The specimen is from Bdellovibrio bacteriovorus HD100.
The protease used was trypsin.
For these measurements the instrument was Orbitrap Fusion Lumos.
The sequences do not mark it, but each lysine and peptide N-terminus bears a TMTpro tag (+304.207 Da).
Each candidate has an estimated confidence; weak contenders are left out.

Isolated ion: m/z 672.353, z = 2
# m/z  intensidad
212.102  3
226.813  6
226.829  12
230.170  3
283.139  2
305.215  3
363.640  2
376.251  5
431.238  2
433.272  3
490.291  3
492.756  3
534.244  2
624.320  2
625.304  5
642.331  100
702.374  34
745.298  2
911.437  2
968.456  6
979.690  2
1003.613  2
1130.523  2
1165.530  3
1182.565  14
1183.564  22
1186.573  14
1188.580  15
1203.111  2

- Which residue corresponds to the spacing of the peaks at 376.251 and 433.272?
  Gap 57.021: glycine (G), residue mass 57.021.

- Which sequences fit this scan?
  AGGPDPNANAR 0.99

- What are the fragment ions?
  212.102 → internal PN
283.139 → internal PNA
305.215 → tag ion
376.251 → b1
431.238 → y4
433.272 → b2
490.291 → b3
625.304 → y6-NH3
642.331 → y6
702.374 → b5
911.437 → y9
968.456 → y10

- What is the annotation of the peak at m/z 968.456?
  The ion observed at m/z 968.456 is y10. It represents the last 10 residues (GGPDPNANAR), charge 1+.